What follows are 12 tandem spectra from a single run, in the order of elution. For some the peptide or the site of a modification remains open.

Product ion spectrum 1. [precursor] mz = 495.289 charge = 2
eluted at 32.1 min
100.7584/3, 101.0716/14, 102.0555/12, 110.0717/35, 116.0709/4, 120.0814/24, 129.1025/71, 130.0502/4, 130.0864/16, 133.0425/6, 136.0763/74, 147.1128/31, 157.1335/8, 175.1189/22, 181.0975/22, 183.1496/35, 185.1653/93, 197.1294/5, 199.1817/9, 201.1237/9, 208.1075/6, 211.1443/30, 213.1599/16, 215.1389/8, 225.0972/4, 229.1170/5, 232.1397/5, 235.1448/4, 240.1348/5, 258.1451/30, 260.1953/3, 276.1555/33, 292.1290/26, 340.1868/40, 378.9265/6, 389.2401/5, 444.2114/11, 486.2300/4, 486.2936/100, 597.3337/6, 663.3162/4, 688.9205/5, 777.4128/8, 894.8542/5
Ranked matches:
  IVYQPIEK, 90%
Elemental formula: C47H76N10O13
Observed mass: 988.563 Da
Residues the ladder does not order: I1-V2, Y3-Q4
Assigned peaks: {"101.07": "imm(Q)", "102.06": "imm(E)", "129.10": "y1-H2O", "130.09": "y1-NH3", "136.08": "imm(Y)", "147.11": "y1", "183.15": "internal PI-CO", "185.17": "a2", "211.14": "internal PI", "213.16": "b2", "258.15": "y2-H2O", "276.16": "y2", "292.13": "internal YQ", "340.19": "internal PIE", "389.24": "y3", "486.29": "y4", "777.41": "y6"}

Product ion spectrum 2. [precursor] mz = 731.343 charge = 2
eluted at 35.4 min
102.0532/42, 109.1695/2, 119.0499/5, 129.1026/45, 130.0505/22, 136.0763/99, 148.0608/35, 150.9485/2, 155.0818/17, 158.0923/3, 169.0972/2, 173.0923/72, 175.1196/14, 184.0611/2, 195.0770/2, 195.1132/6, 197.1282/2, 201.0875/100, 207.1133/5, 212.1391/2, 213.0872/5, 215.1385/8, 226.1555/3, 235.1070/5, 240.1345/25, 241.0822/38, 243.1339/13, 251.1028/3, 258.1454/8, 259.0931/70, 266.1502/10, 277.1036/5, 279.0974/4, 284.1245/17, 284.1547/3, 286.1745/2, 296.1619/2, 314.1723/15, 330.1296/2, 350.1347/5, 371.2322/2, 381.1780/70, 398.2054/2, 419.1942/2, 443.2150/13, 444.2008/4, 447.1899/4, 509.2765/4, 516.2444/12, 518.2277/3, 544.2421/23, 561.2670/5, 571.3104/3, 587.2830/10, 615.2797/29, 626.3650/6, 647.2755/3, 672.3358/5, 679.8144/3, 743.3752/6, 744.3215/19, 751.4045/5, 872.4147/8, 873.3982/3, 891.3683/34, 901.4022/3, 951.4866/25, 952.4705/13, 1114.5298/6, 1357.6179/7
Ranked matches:
  AEIEKPPADYAEE, 95%
Elemental formula: C64H96N14O25
Observed mass: 1460.671 Da
Residues the ladder does not order: A1-E2, P6-D9, Y10-A11
Assigned peaks: {"130.05": "y1-H2O", "136.08": "imm(Y)", "148.06": "y1", "169.10": "internal PA", "173.09": "a2", "195.11": "internal PP", "201.09": "b2", "207.11": "internal YA-CO", "215.14": "internal EI-CO", "226.16": "internal KP", "235.11": "internal YA", "240.13": "internal EK-H2O", "243.13": "internal EI", "251.10": "internal DY-CO", "258.15": "internal EK", "259.09": "y2-H2O", "266.15": "internal PPA", "277.10": "y2", "279.10": "internal DY", "284.12": "internal PAD", "286.17": "a3", "296.16": "b3-H2O", "314.17": "b3", "330.13": "y3-H2O", "350.13": "internal ADY", "371.23": "internal IEK", "381.18": "internal PPAD", "443.22": "b4", "447.19": "internal PADY", "518.23": "internal PADYA", "544.24": "internal PPADY", "571.31": "b5", "615.28": "internal PPADYA", "891.37": "y8", "951.49": "b9"}

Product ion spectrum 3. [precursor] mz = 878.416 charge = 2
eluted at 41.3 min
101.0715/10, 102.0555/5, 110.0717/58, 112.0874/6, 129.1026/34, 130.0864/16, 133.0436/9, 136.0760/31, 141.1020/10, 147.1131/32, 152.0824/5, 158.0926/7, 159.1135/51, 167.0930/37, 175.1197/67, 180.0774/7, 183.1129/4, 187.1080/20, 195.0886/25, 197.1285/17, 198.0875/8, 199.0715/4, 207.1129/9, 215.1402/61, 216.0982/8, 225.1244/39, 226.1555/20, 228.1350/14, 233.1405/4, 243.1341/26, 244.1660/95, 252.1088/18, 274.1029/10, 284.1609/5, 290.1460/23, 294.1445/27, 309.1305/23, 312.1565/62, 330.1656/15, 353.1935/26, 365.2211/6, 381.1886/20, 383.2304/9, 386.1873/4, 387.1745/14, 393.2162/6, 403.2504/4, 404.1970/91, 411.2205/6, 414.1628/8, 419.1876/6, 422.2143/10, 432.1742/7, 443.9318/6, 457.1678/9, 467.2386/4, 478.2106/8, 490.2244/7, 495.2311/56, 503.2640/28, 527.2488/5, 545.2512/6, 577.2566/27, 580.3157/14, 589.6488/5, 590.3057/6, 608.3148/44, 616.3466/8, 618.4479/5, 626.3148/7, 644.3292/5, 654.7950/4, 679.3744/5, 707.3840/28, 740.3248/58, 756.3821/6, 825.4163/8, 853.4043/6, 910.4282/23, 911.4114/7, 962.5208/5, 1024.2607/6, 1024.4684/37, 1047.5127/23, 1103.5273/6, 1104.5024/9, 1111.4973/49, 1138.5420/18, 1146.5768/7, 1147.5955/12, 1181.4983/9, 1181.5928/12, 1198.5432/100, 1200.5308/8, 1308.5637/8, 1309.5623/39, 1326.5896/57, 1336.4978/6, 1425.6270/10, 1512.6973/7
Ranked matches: no confident match
Observed mass: 1754.817 Da
Some peaks fit a peptide that may have been co-isolated: SVGHNLVSATGDIVC[Carbamidomethyl]PK (2+, m/z 877.45): y1 147.11, b2 187.11, y2 244.17, b4 381.19, y3 404.20, b5 495.23, y4 503.26, b6 608.31, y5 616.35, b7 707.38, y10 1047.51, b12 1138.54, y11 1146.58

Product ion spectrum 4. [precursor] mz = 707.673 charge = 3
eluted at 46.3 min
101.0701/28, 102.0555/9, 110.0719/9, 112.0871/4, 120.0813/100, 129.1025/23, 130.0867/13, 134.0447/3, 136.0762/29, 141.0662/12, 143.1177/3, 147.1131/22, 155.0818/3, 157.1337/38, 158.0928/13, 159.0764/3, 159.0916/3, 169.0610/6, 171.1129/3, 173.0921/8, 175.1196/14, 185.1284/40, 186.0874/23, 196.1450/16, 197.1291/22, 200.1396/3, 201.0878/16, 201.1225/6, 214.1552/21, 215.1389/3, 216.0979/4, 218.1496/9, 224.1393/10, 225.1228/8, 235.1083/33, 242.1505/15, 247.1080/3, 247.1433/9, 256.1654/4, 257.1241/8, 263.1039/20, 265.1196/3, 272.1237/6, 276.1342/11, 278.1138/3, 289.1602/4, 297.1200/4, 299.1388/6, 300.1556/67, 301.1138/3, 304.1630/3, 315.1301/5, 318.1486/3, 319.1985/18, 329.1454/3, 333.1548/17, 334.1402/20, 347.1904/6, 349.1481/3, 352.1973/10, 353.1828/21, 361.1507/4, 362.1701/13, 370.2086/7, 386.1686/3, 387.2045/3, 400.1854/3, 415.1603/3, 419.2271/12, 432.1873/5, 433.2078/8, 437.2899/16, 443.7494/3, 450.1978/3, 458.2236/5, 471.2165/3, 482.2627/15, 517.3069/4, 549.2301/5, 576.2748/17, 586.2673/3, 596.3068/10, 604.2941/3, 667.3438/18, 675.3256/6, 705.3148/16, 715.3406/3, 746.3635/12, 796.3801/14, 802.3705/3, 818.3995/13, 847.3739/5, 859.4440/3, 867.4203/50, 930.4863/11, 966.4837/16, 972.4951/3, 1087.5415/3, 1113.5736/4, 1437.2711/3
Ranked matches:
  ANENFRDLQSQLEGTENR, 90%
Elemental formula: C86H137N29O34
Observed mass: 2119.997 Da
Residues the ladder does not order: A1-N2, N4-D7, L8-Q11, G14-E16
Assigned peaks: {"101.07": "imm(Q)", "102.06": "imm(E)", "112.09": "imm(R-NH3)", "120.08": "imm(F)", "158.09": "a2", "169.06": "b2-NH3", "175.12": "y1", "186.09": "b2", "289.16": "y2", "297.12": "b3-H2O", "315.13": "b3", "576.27": "y5", "705.31": "y6", "818.40": "y7", "847.37": "b7"}
Likely co-fragmented peptide: IADFVAEANYTAK (2+, m/z 706.86): y1 147.11, b2 185.13, y2 218.15, b3 300.16, y3 319.20, y4 482.26, y5 596.31, y6 667.34, y7 796.38, y8 867.42, y9 966.48

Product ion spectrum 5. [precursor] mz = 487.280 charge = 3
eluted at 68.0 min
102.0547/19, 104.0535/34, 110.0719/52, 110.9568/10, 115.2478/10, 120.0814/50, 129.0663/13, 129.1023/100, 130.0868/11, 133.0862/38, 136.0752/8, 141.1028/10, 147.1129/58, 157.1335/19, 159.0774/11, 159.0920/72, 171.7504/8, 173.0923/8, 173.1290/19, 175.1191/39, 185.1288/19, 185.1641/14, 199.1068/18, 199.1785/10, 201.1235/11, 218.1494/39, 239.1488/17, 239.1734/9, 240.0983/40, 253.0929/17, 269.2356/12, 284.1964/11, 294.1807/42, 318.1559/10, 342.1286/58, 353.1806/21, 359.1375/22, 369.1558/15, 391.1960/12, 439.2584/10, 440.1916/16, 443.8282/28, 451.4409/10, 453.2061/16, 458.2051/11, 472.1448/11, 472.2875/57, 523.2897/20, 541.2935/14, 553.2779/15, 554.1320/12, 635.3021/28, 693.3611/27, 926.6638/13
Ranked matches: no reliable match
Observed mass: 1458.818 Da

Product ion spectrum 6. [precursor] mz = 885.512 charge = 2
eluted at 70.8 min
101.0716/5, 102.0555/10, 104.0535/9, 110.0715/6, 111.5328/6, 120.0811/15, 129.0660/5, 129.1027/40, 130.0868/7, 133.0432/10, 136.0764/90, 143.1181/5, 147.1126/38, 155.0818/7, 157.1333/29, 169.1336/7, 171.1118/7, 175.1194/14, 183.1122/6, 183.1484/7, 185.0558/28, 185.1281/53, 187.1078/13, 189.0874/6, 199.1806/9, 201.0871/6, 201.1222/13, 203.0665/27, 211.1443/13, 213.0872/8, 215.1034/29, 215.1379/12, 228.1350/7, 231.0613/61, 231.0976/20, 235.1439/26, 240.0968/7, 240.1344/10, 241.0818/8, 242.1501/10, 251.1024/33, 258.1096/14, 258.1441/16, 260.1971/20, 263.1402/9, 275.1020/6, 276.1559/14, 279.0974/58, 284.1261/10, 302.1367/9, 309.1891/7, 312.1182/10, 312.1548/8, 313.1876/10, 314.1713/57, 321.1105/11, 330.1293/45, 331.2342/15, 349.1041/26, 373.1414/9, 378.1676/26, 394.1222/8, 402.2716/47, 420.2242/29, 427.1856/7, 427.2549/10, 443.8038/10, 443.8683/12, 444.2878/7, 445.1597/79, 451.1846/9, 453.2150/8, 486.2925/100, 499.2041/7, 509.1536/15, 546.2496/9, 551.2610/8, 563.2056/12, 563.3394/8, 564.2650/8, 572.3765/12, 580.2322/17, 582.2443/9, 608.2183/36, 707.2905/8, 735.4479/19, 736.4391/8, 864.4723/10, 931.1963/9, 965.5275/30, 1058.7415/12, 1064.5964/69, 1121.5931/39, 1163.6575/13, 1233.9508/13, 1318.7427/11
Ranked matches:
  LAELLGC[Carbamidomethyl]TVLTIPIEK, 65%
Observed mass: 1769.009 Da
Assigned peaks: {"102.06": "imm(E)", "129.10": "y1-H2O", "130.09": "y1-NH3", "133.04": "imm(C(cam))", "147.11": "y1", "157.13": "a2", "185.13": "b2", "258.14": "y2-H2O", "276.16": "y2", "314.17": "b3", "427.25": "b4", "486.29": "y4"}

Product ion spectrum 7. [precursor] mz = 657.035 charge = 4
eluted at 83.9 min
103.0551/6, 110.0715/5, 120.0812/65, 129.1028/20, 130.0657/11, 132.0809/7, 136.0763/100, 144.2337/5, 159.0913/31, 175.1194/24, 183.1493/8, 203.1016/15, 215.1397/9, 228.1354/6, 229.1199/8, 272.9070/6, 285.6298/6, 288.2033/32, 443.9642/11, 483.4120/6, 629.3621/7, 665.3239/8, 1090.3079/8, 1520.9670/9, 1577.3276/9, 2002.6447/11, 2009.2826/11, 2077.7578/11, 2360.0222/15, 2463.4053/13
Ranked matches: unidentified
Observed mass: 2624.111 Da

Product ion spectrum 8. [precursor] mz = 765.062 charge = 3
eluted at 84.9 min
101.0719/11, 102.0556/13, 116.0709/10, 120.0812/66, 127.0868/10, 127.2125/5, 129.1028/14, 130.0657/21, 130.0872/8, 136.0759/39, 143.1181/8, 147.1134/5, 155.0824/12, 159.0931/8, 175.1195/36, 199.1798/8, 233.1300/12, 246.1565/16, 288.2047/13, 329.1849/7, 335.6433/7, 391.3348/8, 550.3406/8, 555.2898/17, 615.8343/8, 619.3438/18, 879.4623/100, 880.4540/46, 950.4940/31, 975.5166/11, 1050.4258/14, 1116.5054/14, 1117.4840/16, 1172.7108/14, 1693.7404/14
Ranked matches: unidentified
Observed mass: 2292.164 Da

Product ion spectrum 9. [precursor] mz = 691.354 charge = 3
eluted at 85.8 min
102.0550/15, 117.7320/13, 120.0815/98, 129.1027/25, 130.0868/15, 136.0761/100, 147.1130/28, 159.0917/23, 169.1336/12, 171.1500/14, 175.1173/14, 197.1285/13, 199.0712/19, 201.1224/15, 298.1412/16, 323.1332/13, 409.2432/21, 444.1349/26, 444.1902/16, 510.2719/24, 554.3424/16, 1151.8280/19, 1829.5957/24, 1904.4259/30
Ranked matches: not identified
Observed mass: 2071.040 Da

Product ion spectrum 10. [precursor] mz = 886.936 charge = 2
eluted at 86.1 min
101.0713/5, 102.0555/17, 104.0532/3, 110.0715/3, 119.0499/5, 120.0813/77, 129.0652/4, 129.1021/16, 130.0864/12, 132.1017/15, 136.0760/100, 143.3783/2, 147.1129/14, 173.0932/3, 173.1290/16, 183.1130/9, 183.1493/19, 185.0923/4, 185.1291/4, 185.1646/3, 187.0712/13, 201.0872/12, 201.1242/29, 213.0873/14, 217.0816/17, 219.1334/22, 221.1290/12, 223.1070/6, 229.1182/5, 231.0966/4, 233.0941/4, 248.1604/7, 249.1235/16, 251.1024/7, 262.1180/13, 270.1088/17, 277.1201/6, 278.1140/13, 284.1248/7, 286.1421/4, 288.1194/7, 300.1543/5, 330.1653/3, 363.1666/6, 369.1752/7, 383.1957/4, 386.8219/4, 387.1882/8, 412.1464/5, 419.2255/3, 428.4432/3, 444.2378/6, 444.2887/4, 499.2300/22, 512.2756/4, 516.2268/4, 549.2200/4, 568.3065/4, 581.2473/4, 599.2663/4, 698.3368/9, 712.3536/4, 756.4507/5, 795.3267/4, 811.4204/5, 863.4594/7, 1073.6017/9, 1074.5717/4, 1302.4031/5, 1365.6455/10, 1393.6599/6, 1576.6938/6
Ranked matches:
  TDLGETVIAETFNYSL, 90%
Elemental formula: C79H121N17O29
Observed mass: 1771.857 Da
Residues the ladder does not order: T1-D2, T6-Y14
Assigned peaks: {"102.06": "imm(E)", "120.08": "imm(F)", "132.10": "y1", "136.08": "imm(Y)", "173.09": "internal AE-CO", "185.13": "internal IA", "187.07": "internal GE", "201.09": "internal AE", "201.12": "y2-H2O", "213.09": "internal ET-H2O", "217.08": "b2", "219.13": "y2", "221.13": "internal TF-CO", "223.11": "internal YS-CO", "229.12": "internal DL", "231.10": "internal ET", "249.12": "internal TF", "251.10": "internal YS", "262.12": "internal FN", "270.11": "internal GET-H2O", "278.11": "internal NY", "288.12": "internal GET", "300.15": "internal LGE", "330.17": "b3", "363.17": "internal TFN", "369.18": "b4-H2O", "387.19": "b4", "516.23": "b5", "599.27": "b6-H2O", "698.34": "b7-H2O", "811.42": "b8-H2O"}

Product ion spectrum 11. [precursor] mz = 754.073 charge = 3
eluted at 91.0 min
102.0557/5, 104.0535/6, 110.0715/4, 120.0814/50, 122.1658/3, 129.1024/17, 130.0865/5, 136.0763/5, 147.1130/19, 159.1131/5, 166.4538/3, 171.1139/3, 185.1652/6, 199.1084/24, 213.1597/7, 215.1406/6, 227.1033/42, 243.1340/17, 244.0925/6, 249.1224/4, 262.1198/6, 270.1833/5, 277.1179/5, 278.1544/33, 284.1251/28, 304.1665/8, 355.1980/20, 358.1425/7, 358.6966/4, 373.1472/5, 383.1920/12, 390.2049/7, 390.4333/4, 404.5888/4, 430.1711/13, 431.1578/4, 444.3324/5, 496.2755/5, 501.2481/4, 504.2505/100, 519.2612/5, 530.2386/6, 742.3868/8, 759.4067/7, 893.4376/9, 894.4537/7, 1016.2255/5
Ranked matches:
  ENFGVVLIPEGVIEFIPEMK, 85%
Elemental formula: C106H166N22O30S
Observed mass: 2259.197 Da
Residues the ladder does not order: E1-N2, F3-L7, I8-I13, E14-I16, P17-E18
Assigned peaks: {"102.06": "a1", "104.05": "imm(M)", "120.08": "imm(F)", "129.10": "y1-H2O", "130.09": "y1-NH3", "147.11": "y1", "185.17": "internal VL-CO", "199.11": "internal PE-CO", "213.16": "internal VL", "215.14": "internal IE-CO", "227.10": "internal PE", "243.13": "internal IE", "244.09": "b2", "249.12": "internal EF-CO", "262.12": "internal NF", "270.18": "internal GVI", "277.12": "internal EF", "278.15": "y2", "284.13": "internal PEG", "304.17": "internal FGV", "358.14": "internal PEM", "373.15": "b3-H2O", "383.19": "internal PEGV", "390.20": "internal IEF", "430.17": "b4-H2O", "431.16": "b4-NH3", "496.28": "internal PEGVI", "504.25": "y4", "742.39": "b7-NH3", "759.41": "b7", "893.44": "y7"}

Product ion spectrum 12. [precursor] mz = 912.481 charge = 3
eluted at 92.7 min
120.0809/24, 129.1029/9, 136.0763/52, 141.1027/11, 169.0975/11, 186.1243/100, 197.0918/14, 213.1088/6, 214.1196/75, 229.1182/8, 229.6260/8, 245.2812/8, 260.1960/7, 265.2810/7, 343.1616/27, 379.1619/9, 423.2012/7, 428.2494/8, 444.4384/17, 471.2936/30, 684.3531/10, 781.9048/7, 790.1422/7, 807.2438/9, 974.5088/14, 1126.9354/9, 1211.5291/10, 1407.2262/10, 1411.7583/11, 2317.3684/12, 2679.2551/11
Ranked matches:
  NVEPSTGILDLYAQFLENIDDKIK, 60%
Observed mass: 2734.421 Da
Assigned peaks: {"120.08": "imm(F)", "129.10": "y1-H2O", "136.08": "imm(Y)", "186.12": "a2", "197.09": "b2-NH3", "214.12": "b2", "229.12": "internal VE", "260.20": "y2", "343.16": "b3", "974.51": "y8"}

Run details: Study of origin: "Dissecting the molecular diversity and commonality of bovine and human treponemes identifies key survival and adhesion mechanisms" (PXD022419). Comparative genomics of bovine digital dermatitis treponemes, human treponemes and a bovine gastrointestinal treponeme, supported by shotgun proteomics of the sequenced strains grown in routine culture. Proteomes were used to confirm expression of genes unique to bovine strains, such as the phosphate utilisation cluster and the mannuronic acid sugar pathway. Sample conditions: material: cell pellet. Digestion of the proteins employed trypsin. The instrument was Q Exactive.